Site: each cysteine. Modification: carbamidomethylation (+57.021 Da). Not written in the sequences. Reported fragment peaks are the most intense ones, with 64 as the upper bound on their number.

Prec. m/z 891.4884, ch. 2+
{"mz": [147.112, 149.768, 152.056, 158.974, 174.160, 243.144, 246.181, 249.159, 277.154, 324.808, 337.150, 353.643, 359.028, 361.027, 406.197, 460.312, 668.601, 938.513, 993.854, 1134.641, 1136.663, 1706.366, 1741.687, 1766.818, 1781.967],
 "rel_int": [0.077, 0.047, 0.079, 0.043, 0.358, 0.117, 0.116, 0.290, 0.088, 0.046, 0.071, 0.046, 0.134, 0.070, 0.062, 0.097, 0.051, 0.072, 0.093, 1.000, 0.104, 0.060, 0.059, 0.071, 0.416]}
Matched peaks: 147.112 is y1 +K | 246.181 is y2 +V | 460.312 is y4 +TI | 938.513 is y8 | 1134.641 is y10 +PV | 277.154 is b2 +LY | 406.197 is b3 +E | 249.159 is a2 | 1781.967 is p | 243.144 is internal-NK
Possible peptides:
* LYENKPVYSLDTIVK (99%)
Formula: C83H132N18O25
Theoretical neutral mass: 1780.9611 Da
Precursor mass error: +0.6 ppm
Backbone bonds with an ion: 7 of 14
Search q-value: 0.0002
Protein's organism: Caenorhabditis elegans
Measured neutral mass: 1780.962 Da

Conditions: The specimen is from Caenorhabditis elegans. Sample conditions: material: whole worm lysate, RNA bait pulldown; time: gravid adult; medium: NGM plates with E. coli HB101. The peptides result from digestion with trypsin. Measurements were performed with Q Exactive as the instrument. The peak lists were processed by MaxQuant, which moves fragments of known charge to their 1+ m/z.